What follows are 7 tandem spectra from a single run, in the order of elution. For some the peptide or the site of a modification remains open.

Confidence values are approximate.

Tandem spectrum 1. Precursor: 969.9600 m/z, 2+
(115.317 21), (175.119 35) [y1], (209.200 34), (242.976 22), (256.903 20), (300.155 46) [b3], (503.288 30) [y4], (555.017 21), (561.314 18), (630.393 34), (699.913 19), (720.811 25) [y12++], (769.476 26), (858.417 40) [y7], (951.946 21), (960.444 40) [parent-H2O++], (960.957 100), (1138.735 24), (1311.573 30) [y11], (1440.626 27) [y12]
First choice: EGIVVESNHDSHMAKER with an M+1 precursor
Chance of being right: 90%
Chemical formula: C79H128N26O29S

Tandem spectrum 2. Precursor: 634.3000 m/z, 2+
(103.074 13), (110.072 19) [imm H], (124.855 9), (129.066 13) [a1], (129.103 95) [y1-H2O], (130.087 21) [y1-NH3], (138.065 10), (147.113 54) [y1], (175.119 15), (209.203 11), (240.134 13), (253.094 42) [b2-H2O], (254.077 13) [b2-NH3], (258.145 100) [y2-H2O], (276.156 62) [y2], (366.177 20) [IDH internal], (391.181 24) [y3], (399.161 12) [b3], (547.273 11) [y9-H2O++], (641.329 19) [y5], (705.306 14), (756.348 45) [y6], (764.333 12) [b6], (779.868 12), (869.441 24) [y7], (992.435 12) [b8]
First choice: (+42.01)-NNQIDHIDEK
Chance of being right: 85%
Chemical formula: C52H82N16O21

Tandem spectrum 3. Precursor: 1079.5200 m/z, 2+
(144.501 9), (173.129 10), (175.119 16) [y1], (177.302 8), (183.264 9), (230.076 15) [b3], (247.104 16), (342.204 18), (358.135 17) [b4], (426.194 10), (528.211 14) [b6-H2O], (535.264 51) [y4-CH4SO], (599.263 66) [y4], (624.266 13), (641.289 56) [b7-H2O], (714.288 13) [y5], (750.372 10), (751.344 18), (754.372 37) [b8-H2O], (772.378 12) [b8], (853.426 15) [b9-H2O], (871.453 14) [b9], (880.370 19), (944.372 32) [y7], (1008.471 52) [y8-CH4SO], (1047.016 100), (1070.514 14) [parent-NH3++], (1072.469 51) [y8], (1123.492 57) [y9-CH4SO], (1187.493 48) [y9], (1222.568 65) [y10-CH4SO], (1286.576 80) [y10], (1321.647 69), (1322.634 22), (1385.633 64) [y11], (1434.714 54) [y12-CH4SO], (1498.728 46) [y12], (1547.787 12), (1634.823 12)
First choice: GGDQTSLLVVDKETDNM(+15.99)YR with an M+1 precursor
Chance of being right: 99%
Chemical formula: C89H145N25O35S

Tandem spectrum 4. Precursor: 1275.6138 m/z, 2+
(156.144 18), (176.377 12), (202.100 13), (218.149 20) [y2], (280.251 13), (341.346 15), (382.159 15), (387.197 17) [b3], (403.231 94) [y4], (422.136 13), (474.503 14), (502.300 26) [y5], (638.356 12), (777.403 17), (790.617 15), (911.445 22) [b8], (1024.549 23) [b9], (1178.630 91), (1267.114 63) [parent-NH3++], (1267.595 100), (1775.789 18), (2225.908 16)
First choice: (+42.01)-TSRPENAIIYNNNEDFQVGQAK
Chance of being right: 35%

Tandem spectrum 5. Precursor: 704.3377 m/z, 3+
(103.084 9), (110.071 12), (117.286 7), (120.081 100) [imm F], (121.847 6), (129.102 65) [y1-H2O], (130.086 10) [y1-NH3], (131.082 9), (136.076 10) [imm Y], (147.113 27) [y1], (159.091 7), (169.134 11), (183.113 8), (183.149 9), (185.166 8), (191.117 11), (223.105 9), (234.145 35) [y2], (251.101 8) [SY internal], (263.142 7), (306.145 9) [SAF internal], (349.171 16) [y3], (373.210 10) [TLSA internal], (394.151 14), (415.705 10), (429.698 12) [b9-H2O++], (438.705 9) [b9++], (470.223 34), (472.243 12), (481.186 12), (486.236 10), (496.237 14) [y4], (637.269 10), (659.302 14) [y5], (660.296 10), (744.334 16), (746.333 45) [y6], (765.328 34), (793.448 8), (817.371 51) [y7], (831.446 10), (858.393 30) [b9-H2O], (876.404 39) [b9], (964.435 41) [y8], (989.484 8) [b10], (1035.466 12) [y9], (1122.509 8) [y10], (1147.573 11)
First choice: KGEQTSSGTLSAFASYFN(+0.98)SK
Chance of being right: 99%
Chemical formula: C92H139N23O34

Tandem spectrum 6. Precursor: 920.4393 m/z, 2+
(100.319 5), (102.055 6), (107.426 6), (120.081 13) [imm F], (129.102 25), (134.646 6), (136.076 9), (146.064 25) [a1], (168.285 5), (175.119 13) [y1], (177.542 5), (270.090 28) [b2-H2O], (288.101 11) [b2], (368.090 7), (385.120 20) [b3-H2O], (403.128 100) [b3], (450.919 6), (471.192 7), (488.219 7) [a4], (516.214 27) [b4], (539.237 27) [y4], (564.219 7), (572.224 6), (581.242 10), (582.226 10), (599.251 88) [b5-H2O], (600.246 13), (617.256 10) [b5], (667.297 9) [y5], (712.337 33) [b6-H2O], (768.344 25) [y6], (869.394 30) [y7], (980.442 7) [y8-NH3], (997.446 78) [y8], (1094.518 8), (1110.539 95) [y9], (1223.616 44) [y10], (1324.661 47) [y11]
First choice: (+42.01)-MNDLTIIQTTQGFC(+57.02)R
Chance of being right: 85%
Chemical formula: C77H126N22O26S2

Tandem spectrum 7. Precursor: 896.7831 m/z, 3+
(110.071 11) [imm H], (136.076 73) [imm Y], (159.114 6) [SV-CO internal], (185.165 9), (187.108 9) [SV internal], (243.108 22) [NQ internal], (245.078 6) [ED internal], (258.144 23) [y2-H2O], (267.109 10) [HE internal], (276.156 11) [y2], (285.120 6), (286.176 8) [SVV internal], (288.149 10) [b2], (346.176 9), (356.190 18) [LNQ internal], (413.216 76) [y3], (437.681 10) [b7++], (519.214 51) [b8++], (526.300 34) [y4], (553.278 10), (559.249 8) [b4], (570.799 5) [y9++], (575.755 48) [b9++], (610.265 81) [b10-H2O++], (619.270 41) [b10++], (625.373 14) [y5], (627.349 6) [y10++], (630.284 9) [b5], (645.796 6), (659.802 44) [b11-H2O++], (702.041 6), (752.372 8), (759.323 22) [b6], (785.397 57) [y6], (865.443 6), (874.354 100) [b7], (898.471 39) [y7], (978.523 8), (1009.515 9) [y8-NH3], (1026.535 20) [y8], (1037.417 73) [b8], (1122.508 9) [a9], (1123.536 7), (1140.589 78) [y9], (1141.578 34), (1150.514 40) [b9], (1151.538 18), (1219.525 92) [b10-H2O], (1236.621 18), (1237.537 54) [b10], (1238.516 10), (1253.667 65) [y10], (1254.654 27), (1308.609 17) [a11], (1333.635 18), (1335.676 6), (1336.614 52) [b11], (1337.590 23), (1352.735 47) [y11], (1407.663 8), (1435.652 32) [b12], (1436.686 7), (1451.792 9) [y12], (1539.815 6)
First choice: RMPC(+71.04)AEDYLSVVLNQLC(+57.02)VLHEK
Chance of being right: 70%

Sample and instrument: The origin of the sample is Homo sapiens. Experimental condition: run type: fraction series; material: kidney cortex biopsy, pooled; fraction: gel slice 11. Digestion: trypsin. What were the spectra measured on? Q Exactive HF.